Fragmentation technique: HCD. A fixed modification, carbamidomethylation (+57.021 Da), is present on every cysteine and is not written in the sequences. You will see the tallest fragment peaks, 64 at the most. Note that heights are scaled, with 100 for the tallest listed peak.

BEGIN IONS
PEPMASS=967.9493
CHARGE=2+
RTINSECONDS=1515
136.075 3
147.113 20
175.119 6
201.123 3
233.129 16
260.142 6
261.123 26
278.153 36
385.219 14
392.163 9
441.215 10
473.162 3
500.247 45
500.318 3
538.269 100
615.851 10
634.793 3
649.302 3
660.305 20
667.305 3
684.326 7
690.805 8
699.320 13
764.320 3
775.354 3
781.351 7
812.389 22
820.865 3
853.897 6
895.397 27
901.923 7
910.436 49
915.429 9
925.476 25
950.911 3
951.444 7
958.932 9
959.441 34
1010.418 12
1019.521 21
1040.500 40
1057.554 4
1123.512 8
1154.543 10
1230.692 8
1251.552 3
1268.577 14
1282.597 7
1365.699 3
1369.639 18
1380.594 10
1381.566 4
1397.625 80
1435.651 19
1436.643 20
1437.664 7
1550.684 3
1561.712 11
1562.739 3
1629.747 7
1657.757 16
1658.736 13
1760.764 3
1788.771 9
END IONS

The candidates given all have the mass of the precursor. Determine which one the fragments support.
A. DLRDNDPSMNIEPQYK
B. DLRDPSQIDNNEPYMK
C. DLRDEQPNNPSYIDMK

The answer is B, DLRDPSQIDNNEPYMK. Matching b and y ions: 8 for A, 27 for B and 10 for C.

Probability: 0.99
Interpreted peaks:
  136.075 immonium Y
  147.113 y1
  201.123 a2
  260.142 y2-H2O
  261.123 y2-NH3
  278.153 y2
  385.219 b3
  392.163 int. PYM
  441.215 y3
  473.162 int. DNNE
  500.247 b4
  538.269 y4
  634.793 b11²⁺
  649.302 y5-H2O
  667.305 y5
  684.326 b6
  690.805 b12-NH3²⁺
  699.320 b12²⁺
  764.320 y6-NH3
  781.351 y6
  812.389 b7
  820.865 b14-NH3²⁺
  853.897 y14²⁺
  895.397 y7
  901.923 y15-NH3²⁺
  910.436 y15²⁺
  925.476 b8
  958.932 precursor-H2O²⁺
  959.441 precursor-NH3²⁺
  1010.418 y8
  1040.500 b9
  1123.512 y9
  1154.543 b10
  1251.552 y10
  1268.577 b11
  1369.639 a12
  1380.594 b12-NH3
  1397.625 b12
  1435.651 y12
  1436.643 y12+i
  1550.684 y13
  1629.747 a14
  1657.757 b14
  1788.771 b15